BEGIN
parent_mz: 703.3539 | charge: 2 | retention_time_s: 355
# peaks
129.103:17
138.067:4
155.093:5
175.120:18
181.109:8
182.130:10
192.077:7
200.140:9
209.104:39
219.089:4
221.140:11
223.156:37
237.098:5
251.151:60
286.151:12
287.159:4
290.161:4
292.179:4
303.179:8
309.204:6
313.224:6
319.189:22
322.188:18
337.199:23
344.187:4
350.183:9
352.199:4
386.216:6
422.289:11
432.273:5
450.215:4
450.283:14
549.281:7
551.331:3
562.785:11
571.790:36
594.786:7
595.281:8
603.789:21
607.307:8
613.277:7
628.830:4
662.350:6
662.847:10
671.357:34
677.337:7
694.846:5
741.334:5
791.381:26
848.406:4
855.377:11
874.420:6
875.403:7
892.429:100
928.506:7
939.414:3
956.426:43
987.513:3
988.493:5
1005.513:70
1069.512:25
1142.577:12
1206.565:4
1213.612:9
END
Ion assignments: y1 (175.120), y2 (303.179), y3 (450.215), y4 (613.277), y5 (741.334), y6 (855.377), y7 (956.426), y8 (1069.512), y9 (1206.565), y9^2+ (603.789), b2 (200.140), b3 (337.199), b4 (450.283), b5 (551.331), y2-NH3 (286.151), y3-CH4SO (386.216), y4-CH4SO (549.281), y5-CH4SO (677.337), y6-CH4SO (791.381), y7-CH4SO (892.429), y8-CH4SO (1005.513), y9-CH4SO (1142.577), y9-CH4SO^2+ (571.790), y9-H2O^2+ (594.786), y9-NH3^2+ (595.281), y10-CH4SO (1213.612), b2-H2O (182.130), b3-H2O (319.189), b4-H2O (432.273), a3 (309.204), a4 (422.289), precursor-CH4SO^2+ (671.357), precursor-NH3^2+ (694.846), int AHL (322.188), int HLT (352.199)
Ranking:
#1 KAHLTNQYM(+15.99)QR | firm, 99%
Formula: C59H96N20O18S
Theoretical neutral mass: 1404.6932 Da
Mass error: +0.0 ppm
Intensity explained: 67%
Bond coverage: 9 of 10
Precursor neutral mass: 1404.693 Da
Residues the ladder does not order: K1-A2

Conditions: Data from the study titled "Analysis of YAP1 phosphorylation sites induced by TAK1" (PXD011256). The analysed material came from Homo sapiens. Digestion was done with trypsin. Note that the data were acquired on LTQ Orbitrap Elite with HCD fragmentation.